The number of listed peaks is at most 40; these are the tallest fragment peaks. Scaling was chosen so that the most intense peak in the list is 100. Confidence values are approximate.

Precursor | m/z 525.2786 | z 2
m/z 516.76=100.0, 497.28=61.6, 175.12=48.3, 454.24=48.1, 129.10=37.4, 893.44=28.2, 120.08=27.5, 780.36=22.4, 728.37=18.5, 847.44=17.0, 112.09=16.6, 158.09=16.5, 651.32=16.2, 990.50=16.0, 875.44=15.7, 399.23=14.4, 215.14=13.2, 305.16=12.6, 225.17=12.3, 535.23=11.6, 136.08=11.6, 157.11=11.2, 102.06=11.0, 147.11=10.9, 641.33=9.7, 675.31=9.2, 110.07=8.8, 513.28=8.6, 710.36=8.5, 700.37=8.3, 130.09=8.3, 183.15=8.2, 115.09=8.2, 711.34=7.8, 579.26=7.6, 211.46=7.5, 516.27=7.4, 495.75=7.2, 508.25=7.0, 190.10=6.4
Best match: RIENQSFR 99%
Modifications: none | Precursor mass error: +1.2 ppm | Explained intensity: 59% | Backbone bonds with an ion: 7 of 7 | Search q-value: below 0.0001
Annotated peaks:
- 102.06: imm(E)
- 112.09: imm(R-NH3)
- 120.08: imm(F)
- 157.11: y1-H2O
- 158.09: y1-NH3
- 175.12: y1
- 305.16: y2-NH3
- 399.23: b3
- 513.28: b4
- 516.27: parent-H2O^2
- 516.76: parent-NH3^2
- 641.33: b5
- 651.32: y5
- 700.37: a6
- 710.36: b6-H2O
- 711.34: b6-NH3
- 728.37: b6
- 780.36: y6
- 847.44: a7
- 875.44: b7
- 893.44: y7

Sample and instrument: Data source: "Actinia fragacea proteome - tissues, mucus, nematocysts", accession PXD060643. Origin (species): Actinia fragacea. The sample: material: nematocysts; extract: SDT buffer protein extract, trypsin digest. Digest: trypsin. MS/MS acquired on Q Exactive HF.